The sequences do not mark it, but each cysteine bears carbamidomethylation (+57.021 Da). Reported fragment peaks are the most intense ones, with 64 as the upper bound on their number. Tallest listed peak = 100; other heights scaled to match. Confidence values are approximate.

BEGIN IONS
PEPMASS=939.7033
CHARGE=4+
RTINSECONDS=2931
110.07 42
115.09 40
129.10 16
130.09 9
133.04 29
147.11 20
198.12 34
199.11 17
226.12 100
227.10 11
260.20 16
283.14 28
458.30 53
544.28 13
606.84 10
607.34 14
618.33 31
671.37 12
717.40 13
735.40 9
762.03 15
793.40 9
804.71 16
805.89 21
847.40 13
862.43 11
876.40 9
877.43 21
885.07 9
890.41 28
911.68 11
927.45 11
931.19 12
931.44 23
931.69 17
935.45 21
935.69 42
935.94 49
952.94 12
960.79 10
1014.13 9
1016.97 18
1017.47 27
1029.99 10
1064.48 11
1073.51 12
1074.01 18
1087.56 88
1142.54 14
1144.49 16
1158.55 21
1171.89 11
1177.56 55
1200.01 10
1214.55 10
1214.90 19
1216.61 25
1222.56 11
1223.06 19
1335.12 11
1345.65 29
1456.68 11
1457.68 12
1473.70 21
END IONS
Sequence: PQGPQQ(+0.98)RPPLLQQCCNELHQEEPLCVCPTLK
Confidence in the match: 40%
Also possible: PQGPQ(+0.98)QRPPLLQQCCNELHQEEPLCVCPTLK (40%); PQGPQQRPPLLQQCCN(+0.98)ELHQEEPLCVCPTLK (10%); PQGPQQRPPLLQ(+0.98)QCCNELHQEEPLCVCPTLK (5%)
Precursor neutral mass: 3754.784 Da
Assignments (best match):
m/z 110.07: imm(H)
m/z 129.10: y1-H2O
m/z 130.09: y1-NH3
m/z 133.04: imm(C(cam))
m/z 147.11: y1
m/z 198.12: a2
m/z 199.11: internal PT
m/z 226.12: b2
m/z 227.10: internal EP
m/z 260.20: y2
m/z 283.14: b3
m/z 458.30: y4
m/z 544.28: y9 2+
m/z 607.34: b11 2+
m/z 618.33: y5
m/z 671.37: b12 2+
m/z 717.40: y6
m/z 735.40: b13 2+
m/z 793.40: b7
m/z 805.89: y13 2+
m/z 847.40: b21 3+
m/z 862.43: y14 2+
m/z 877.43: y7
m/z 890.41: b22 3+
m/z 935.45: precursor-NH3 4+
m/z 935.69: precursor-NH3 4+ isotope
m/z 935.94: precursor-NH3 4+ 2nd isotope
m/z 1016.97: b17 2+
m/z 1017.47: b17 2+ isotope
m/z 1073.51: b18 2+
m/z 1074.01: b18 2+ isotope
m/z 1087.56: y9
m/z 1158.55: y28 3+
m/z 1177.56: y29 3+
m/z 1216.61: y10
m/z 1335.12: b22 2+
m/z 1345.65: y11
m/z 1456.68: y12-NH3
m/z 1457.68: y12-NH3 isotope
m/z 1473.70: y12

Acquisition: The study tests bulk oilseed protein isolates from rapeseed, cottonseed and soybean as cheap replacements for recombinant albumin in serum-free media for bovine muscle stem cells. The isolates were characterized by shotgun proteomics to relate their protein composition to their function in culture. The sample: organism: Brassica napus; material: rapeseed protein isolate; extract: alkaline extraction, acid precipitation, soluble at pH 7.2, ultrafiltration 3 kDa. The digestion used trypsin. MS instrument: Orbitrap Exploris 480 | fragmentation: HCD.